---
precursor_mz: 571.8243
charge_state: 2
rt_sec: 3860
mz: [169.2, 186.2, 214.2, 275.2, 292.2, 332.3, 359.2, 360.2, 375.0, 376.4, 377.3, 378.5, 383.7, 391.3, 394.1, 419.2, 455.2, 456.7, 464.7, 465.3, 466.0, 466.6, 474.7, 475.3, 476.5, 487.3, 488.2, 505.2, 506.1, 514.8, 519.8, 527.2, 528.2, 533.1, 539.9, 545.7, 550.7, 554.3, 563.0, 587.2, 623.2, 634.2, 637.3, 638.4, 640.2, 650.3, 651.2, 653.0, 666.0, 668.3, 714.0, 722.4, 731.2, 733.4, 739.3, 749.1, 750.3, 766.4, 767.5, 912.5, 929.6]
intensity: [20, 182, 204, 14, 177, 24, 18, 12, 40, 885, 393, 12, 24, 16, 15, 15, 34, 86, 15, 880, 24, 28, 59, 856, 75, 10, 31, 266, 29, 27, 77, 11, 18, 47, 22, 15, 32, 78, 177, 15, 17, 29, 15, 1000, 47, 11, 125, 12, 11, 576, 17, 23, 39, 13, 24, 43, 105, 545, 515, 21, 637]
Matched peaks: 186.2 a_2; 214.2 b_2; 376.4 y_1; 383.7 y_4++; 465.3 y_5++; 475.3 y_2; 476.5 y_2 iso1; 488.2 b_4-NH3; 505.2 b_4; 506.1 b_4 iso1; 514.8 y_6++; 563.0 p-H2O++; 638.4 y_3; 651.2 b_5-NH3; 668.3 b_5; 750.3 b_6-NH3; 766.4 y_4; 912.5 y_5-NH3; 929.6 y_5
Peptide call: NVYQYVK[+229.1629]
Confidence: secure
Modified residues: a TMT 6/10/11-plex tag on K7 | Precursor error: +0.5 ppm | Backbone bonds with an ion: 6 of 6 | From protein: Ribosomal protein L34e (PAPYR_1275, A0ABQ8USI9) | Residues: 30-36 | Neutral mass: 1141.634 Da | Order not shown by the fragments: none

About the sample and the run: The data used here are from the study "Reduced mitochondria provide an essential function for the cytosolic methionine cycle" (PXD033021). Species: Paratrimastix pyriformis. Experimental condition: material: cells; tmt channels: differential centrifugation subcellular fractions (LOPIT). enzyme=trypsin. Mass spectrometer: Orbitrap Fusion. Fragmentation method: CID. Low-resolution MS/MS; allow 0.5 m/z on fragment masses.